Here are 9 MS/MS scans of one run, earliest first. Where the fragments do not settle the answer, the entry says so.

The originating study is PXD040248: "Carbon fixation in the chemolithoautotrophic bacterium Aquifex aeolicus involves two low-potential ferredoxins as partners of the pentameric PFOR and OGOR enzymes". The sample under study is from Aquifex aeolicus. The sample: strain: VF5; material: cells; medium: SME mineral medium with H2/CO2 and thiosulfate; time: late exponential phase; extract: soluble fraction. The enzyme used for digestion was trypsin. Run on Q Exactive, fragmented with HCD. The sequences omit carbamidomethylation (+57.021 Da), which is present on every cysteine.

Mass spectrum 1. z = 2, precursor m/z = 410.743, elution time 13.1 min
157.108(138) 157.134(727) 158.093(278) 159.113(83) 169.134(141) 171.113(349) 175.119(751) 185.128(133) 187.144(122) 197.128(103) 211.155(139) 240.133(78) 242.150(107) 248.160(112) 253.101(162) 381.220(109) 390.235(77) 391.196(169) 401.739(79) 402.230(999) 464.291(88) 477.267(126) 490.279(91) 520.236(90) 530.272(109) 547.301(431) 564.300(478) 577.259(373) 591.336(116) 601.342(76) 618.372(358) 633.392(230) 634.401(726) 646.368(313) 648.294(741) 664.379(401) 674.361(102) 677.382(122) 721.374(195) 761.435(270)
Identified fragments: 157.108 = y1-H2O | 158.093 = y1-NH3 | 175.119 = y1 | 401.739 = precursor-H2O^2 | 402.230 = precursor-NH3^2 | 490.279 = b4 | 530.272 = b5-NH3 | 547.301 = b5 | 618.372 = a6 | 646.368 = b6 | 664.379 = y6
Candidates, best first:
1. RVYAGVR, 0.70
2. something unlisted, 0.30
Likely interfering peptide: GLAGESER [z=2] - 171.113 = b2 | 242.150 = b3 | 391.196 = y3 | 520.236 = y4 | 577.259 = y5 | 648.294 = y6

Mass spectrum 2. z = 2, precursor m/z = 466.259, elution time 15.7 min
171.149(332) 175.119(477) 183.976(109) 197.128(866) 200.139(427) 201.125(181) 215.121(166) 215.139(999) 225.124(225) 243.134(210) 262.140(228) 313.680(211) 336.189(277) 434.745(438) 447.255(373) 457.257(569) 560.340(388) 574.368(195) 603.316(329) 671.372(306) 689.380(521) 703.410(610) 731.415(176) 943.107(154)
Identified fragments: nothing assigned
Candidates, best first: unknown

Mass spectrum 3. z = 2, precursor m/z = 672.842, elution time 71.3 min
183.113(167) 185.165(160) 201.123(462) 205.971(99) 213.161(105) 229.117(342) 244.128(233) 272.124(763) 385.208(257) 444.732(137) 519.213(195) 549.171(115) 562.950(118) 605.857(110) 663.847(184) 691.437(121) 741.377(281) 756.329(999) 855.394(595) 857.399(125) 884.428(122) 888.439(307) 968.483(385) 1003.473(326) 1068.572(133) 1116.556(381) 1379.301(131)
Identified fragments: 201.123 = a2 | 229.117 = b2 | 444.732 = y7^2 | 741.377 = y6 | 888.439 = y7 | 1003.473 = y8 | 1116.556 = y9
Candidates, best first:
1. EVLDFSESYKK, 0.60
2. something unlisted, 0.40

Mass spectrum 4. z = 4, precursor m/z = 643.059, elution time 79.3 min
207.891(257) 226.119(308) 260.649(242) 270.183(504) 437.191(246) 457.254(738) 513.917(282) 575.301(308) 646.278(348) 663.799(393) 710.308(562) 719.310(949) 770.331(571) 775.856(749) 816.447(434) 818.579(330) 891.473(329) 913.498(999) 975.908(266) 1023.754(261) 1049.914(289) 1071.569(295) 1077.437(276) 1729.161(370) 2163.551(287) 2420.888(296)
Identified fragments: nothing assigned
Candidates, best first: no peptide assigned

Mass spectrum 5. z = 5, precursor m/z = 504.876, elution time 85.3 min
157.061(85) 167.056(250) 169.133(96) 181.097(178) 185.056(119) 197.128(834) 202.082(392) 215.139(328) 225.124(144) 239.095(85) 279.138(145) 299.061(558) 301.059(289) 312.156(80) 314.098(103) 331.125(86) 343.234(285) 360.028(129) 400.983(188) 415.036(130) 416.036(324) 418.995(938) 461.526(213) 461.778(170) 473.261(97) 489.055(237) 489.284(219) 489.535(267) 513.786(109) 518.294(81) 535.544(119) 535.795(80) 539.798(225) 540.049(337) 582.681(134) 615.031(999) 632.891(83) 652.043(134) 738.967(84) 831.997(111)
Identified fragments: nothing assigned
Candidates, best first: no confident match

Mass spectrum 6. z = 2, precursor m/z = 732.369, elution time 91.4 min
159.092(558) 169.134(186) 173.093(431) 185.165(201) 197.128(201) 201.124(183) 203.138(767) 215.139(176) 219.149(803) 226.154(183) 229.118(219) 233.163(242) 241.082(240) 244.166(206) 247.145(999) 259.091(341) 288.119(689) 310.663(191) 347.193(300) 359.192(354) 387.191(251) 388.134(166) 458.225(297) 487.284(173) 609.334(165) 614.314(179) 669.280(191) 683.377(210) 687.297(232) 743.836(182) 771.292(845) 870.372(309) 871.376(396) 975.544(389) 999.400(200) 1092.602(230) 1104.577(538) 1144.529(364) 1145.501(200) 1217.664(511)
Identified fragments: nothing assigned
Candidates, best first: not identified

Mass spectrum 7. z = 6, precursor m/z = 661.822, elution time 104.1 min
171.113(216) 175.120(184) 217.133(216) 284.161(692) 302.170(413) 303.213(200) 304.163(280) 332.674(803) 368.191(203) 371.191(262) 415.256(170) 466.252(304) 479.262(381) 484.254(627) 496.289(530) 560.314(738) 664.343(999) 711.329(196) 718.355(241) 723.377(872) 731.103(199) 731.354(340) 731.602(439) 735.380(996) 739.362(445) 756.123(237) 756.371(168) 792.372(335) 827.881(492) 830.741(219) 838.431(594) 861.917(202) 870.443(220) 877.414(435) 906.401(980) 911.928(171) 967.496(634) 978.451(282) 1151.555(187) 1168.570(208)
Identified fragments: nothing assigned
Candidates, best first: unknown

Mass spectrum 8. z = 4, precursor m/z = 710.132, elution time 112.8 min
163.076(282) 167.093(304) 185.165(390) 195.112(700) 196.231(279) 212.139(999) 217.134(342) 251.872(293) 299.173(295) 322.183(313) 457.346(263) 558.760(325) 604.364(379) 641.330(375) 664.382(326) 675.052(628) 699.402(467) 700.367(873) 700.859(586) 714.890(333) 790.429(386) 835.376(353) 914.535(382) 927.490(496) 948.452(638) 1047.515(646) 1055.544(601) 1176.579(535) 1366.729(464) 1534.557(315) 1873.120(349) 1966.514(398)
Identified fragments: nothing assigned
Candidates, best first: unknown

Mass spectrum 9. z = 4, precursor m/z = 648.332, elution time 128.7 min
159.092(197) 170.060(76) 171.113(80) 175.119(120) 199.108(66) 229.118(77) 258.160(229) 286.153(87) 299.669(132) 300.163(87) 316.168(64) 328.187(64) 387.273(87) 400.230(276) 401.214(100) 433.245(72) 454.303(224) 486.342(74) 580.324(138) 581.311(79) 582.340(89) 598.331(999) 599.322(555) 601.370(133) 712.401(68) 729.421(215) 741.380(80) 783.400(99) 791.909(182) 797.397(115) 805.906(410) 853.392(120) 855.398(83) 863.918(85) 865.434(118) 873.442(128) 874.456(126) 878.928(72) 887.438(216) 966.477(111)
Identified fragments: nothing assigned
Candidates, best first: no peptide assigned